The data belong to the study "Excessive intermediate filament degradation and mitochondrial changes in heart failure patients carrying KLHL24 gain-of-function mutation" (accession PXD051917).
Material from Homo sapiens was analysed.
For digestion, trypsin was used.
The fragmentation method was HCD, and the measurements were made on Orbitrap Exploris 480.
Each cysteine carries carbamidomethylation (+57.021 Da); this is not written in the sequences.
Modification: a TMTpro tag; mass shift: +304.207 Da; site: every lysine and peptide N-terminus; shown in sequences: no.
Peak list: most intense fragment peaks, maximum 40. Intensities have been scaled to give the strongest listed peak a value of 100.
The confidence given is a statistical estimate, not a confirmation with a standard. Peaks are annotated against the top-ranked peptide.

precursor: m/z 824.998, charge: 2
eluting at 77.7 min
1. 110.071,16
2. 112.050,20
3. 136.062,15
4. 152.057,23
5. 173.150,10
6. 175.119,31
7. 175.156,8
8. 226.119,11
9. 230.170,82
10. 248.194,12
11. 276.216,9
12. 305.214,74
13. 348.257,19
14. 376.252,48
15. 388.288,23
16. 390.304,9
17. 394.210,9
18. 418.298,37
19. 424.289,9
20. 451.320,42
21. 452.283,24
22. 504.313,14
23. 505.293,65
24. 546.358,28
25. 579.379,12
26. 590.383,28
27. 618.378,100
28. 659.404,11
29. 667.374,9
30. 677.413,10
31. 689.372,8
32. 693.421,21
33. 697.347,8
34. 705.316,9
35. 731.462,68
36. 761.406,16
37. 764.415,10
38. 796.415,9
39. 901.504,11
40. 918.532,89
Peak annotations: y1+ 451.320, y2+ 579.379, y3+ 693.421, y5+ 918.532, b1+ 376.252, b2+ 505.293, b3+ 618.378, b4+ 731.462, y5-NH3+ 901.504, a1+ 348.257, a3+ 590.383, internal PQ 226.119, internal IIPQ 452.283, whole tag 305.214
Hits:
1. AEIIPQNQK (near certain, 99%)
Chemical formula: C61[13C]14H127N15[15N]4O21
Monoisotopic mass: 1647.9805 Da
Intensity explained: 58%
Protein: ATP synthase peripheral stalk subunit d, mitochondrial (ATP5PD, O75947)
Protein positions: 17-25
Protein's organism: Homo sapiens
Neutral mass: 1647.981 Da
Cleavage: one end was not made by the enzyme
Stretches of unproven order: P5-Q6